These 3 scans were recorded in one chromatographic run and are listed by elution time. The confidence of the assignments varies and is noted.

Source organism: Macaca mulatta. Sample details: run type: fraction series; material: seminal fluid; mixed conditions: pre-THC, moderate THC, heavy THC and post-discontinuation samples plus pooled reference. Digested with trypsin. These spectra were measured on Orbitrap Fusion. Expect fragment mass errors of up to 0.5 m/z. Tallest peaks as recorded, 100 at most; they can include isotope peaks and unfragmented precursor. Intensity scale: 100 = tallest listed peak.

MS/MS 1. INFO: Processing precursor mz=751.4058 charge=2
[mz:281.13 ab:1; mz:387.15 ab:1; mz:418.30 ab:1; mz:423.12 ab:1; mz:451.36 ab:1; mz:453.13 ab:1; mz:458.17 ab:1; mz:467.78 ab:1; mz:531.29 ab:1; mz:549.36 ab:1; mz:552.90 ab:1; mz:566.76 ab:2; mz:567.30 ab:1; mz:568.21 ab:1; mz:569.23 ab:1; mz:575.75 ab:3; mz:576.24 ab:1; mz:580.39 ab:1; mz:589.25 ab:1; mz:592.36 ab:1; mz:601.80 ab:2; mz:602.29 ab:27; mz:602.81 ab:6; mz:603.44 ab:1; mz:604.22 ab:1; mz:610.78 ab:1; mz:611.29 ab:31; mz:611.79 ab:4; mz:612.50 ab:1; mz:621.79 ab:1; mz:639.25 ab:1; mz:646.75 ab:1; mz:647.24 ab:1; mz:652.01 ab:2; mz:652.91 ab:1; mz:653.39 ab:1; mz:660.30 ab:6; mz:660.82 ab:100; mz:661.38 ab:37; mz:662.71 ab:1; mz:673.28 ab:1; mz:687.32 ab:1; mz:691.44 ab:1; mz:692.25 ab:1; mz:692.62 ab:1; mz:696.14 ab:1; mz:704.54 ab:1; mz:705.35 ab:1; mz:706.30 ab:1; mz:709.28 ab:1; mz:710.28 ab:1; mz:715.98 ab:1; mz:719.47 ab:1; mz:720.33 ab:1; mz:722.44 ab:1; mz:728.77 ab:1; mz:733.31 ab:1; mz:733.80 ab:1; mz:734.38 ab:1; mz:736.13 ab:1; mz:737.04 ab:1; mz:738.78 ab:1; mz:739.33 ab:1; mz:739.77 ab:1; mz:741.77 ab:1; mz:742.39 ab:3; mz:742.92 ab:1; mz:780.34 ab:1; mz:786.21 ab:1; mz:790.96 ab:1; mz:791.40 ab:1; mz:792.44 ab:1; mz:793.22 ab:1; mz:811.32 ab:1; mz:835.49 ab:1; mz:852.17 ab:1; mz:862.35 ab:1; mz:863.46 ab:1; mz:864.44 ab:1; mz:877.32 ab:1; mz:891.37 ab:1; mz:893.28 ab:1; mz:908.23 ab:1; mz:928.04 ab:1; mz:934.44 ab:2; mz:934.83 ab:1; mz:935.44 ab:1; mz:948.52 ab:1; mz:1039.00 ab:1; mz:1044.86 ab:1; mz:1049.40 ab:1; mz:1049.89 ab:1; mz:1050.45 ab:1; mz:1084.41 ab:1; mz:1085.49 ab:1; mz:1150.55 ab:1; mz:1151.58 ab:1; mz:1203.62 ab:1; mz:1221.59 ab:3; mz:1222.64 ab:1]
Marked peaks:
1221.59,b10
742.39,precursor-H2O 2+
1222.64,b10 isotope
Leading candidate: (+304.21)-LSSVTAADTAVY
Confidence: highly likely, 90%
PTMs: a TMTpro tag on the N-terminus
Matched intensity: 2%

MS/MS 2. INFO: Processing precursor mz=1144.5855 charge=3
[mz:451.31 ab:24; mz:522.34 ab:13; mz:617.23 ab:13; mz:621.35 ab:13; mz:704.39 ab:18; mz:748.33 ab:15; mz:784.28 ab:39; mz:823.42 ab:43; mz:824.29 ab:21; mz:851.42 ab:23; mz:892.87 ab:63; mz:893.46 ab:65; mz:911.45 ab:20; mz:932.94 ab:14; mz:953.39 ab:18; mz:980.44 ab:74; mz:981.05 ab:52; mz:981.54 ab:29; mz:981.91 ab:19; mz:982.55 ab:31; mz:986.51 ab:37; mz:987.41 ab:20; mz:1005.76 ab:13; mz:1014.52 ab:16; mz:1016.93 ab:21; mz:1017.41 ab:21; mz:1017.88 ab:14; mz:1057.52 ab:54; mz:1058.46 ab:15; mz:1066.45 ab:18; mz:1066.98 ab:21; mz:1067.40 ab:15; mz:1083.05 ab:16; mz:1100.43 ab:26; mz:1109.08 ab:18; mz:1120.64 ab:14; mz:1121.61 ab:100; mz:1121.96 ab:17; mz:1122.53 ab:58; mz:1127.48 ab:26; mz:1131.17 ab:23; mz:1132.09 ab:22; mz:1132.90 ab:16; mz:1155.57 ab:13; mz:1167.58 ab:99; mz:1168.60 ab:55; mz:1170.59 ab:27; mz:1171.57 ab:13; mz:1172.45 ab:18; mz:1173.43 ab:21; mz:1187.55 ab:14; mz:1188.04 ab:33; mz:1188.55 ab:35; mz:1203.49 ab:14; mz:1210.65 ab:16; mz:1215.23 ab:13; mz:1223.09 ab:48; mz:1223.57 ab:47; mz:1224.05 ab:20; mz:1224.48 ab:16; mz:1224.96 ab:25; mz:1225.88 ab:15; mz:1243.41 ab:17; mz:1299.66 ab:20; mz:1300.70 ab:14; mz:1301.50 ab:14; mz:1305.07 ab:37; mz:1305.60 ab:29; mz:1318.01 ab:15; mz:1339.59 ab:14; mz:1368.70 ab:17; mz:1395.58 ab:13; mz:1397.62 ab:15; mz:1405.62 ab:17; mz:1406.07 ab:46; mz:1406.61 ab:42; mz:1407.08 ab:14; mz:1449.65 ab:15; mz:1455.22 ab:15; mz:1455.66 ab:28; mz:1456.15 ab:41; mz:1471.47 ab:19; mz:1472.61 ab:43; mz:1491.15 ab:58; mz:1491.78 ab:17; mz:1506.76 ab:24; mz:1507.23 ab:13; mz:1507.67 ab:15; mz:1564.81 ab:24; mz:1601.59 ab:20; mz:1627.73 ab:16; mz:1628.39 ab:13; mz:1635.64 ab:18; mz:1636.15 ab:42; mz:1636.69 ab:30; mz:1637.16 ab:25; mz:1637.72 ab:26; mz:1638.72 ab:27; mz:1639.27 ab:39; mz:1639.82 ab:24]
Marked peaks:
451.31,y1
522.34,y2
621.35,y3
823.42,y5
986.51,y6
1057.52,y7
1170.59,y8
1299.66,y9
980.44,y12 2+
1318.01,y18 2+
1368.70,y19 2+
1506.76,y21 2+
1173.43,b7
1472.61,b10
1017.41,b12 2+
1066.98,b13 2+
1188.55,b15 2+
1223.57,b16 2+
1305.07,b17 2+
1406.07,b19 2+
1456.15,b20 2+
1491.15,b21 2+
1339.59,b9-H2O or b18-H2O 2+
824.29,y5 isotope
987.41,y6 isotope
1058.46,y7 isotope
1171.57,y8 isotope
1300.70,y9 isotope
Leading candidate: (+304.21)-DEFTN(+0.98)TC(+57.02)PSDK(+304.21)EVEIAYSDVAK(+304.21)
Confidence: less likely, 30%

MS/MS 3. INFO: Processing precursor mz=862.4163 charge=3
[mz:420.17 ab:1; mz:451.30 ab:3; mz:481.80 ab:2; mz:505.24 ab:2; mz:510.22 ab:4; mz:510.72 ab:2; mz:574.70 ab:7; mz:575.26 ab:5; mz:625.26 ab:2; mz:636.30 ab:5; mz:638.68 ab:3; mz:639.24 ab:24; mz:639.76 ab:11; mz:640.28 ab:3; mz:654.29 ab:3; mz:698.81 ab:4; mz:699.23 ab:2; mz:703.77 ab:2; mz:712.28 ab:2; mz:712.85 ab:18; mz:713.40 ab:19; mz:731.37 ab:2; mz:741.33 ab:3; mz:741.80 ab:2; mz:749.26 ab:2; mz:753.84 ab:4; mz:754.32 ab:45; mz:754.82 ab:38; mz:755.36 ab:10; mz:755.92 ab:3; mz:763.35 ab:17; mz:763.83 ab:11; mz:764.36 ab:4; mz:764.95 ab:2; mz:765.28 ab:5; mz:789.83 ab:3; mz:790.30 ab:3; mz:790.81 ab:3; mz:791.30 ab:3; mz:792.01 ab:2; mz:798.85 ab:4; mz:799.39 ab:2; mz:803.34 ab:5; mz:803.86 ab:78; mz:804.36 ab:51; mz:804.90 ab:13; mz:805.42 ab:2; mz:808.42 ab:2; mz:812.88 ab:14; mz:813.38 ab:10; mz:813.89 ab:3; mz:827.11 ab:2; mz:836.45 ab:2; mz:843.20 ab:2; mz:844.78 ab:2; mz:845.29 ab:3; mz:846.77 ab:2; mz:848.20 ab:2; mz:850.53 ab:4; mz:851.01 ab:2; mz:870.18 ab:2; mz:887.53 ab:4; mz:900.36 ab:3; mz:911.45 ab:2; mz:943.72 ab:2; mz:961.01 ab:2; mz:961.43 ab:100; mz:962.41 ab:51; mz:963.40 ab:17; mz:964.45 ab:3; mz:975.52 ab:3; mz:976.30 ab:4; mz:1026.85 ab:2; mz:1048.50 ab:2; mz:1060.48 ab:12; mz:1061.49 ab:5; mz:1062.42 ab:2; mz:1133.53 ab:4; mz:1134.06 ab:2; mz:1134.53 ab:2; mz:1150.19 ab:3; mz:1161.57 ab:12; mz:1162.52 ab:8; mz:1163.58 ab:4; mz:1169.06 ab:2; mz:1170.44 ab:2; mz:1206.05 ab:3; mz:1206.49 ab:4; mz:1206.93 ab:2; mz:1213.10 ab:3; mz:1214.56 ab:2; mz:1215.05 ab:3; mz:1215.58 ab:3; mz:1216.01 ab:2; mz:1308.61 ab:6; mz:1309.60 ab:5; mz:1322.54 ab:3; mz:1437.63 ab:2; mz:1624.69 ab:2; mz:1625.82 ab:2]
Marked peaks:
505.24,y4
765.28,y6
961.43,y8
1060.48,y9
1161.57,y10
1308.61,y11
1437.63,y12
654.29,b3
791.30,b4
510.22,b6 2+
639.24,b8 2+
712.85,b9 2+
763.83,b10 2+
812.88,b11 2+
975.52,b14 2+
1170.44,b17 2+
1206.05,b18 2+
754.32,b10-H2O 2+
803.86,b11-H2O 2+
962.41,y8 isotope
1061.49,y9 isotope
1162.52,y10 isotope
1309.60,y11 isotope
Leading candidate: (+304.21)-DSFHLDEQ(+0.98)FTVPVEMMQAR
Confidence: highly likely, 95%
PTMs: a TMTpro tag on the N-terminus and deamidation on Q8
Matched intensity: 53%